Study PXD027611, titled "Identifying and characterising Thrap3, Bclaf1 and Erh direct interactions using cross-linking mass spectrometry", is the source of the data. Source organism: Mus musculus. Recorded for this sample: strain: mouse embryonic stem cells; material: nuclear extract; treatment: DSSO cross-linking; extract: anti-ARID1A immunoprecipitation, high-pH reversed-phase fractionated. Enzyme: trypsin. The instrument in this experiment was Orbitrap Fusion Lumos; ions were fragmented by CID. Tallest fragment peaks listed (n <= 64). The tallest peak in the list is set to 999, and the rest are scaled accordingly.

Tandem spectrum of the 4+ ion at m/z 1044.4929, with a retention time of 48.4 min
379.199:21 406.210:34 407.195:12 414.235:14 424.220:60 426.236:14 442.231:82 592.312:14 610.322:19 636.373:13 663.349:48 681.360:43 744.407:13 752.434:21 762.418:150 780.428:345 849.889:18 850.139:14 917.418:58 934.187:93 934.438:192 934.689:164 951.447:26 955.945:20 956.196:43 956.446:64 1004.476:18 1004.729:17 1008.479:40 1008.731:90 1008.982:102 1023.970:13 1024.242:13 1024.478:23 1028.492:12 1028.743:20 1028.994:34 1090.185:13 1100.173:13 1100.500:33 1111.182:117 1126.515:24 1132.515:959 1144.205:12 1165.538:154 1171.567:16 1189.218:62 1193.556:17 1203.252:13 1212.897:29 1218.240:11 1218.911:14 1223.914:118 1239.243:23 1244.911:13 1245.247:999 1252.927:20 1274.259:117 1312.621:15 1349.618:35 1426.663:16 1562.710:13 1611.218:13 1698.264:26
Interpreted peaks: y(16)^2 = 917.42 | y(26)^2 = 1426.66 | y(26)^3 = 951.45 | y(30)^3 = 1100.17 | y(31)^2 +P = 1698.26 | y(31)^3 = 1132.52 | y(32)^3 +V = 1165.54 | y(33)^3 +A = 1189.22 | y(34)^3 +A = 1212.90 | y(35)^3 +P = 1245.25 | y(36)^3 +S = 1274.26 | y(38)^4 +PL = 1008.48 | b(5) = 442.23 | b(7) +PA = 610.32 | b(8) +A = 681.36 | b(9) +V = 780.43 | b(24)^2 = 1171.57 | b(5)-H2O = 424.22 | b(7)-H2O = 592.31 | b(8)-H2O = 663.35 | b(9)-H2O = 762.42 | a(5) = 414.24 | a(9) = 752.43 | precursor-CH4SO^4 = 1028.49 | y(38)^4+i = 1008.73 | y(38)^4+2i = 1008.98 | precursor-CH4SO^4+i = 1028.74 | precursor-CH4SO^4+2i = 1028.99 | y(30)^3+i = 1100.50
Proposed sequence: SGPLSPAAVPGNQM(+15.99)PPRPPSGQSDSIM(+31.99)HPSMNQSSIAQDR - 25%; or SGPLSPAAVP(+15.99)GNQMPPRPPSGQSDSIM(+31.99)HPSMNQSSIAQDR - 5%
These differ only in where the modification sits.
Observed mass: 4173.942 Da